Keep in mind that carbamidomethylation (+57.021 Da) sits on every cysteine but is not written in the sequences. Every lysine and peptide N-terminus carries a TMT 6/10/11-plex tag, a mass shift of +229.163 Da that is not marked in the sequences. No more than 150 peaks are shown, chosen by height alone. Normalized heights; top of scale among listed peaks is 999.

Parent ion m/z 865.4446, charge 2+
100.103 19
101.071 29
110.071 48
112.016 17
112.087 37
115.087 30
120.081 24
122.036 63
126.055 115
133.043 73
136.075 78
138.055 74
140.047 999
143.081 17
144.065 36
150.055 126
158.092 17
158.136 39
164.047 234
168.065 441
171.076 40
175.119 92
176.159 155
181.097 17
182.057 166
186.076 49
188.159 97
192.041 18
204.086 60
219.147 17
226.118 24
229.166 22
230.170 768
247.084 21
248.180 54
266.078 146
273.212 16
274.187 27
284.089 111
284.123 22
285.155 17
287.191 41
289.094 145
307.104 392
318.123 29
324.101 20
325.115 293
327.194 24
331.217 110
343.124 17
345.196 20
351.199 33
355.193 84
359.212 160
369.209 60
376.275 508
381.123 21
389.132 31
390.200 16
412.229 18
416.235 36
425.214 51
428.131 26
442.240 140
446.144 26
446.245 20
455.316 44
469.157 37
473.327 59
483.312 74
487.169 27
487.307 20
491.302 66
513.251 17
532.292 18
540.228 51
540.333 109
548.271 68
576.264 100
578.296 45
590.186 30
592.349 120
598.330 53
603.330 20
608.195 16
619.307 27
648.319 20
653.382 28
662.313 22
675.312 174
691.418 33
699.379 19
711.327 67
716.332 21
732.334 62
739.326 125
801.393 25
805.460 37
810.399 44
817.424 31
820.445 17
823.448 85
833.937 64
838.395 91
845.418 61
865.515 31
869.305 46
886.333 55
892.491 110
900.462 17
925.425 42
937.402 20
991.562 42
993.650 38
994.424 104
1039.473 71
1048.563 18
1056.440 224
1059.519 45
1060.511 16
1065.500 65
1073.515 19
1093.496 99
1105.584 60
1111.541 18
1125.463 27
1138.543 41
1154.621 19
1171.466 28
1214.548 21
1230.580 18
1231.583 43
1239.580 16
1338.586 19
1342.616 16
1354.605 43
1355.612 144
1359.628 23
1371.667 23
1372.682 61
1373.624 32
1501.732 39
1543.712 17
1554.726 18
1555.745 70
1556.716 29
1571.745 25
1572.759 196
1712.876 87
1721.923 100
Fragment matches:
133.043	Imm-C(cam)
136.075	Imm-Y
230.170	whole tag
331.217	a1
359.212	b1
376.275	y1
416.235	b2
491.302	y2
548.271	a3
576.264	b3
592.349	y3
691.418	y4
711.327	a4
739.326	b4
805.460	y5
810.399	a5
838.395	b5
892.491	y6
925.425	b6
991.562	y7
1039.473	b7
1138.543	b8
1154.621	y8
1239.580	b9
1354.605	b10
1371.667	y10
Peptide matches:
#1 EGCYVSNVTDK, probability 0.99
PTMs: only the fixed ones; Chemical formula: C68[13C]8H122N16[15N]2O25S; Theoretical neutral mass: 1728.8758 Da; Explained intensity: 26%; Bonds covered: 10 of 10; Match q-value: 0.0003; Protein match: IQ motif and ubiquitin-like domain-containing protein (NEMVEDRAFT_v1g60296, A7RFL8); Position in protein: 128-138; Organism: Nematostella vectensis; Precursor neutral mass: 1728.875 Da; Order taken from the database: none

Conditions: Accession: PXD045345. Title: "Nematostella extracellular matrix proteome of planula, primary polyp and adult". Material from Nematostella vectensis was analysed. Recorded for this sample: material: decellularized mesoglea (extracellular matrix). Proteins were proteolysed with trypsin. The mass spectrometer was Q Exactive.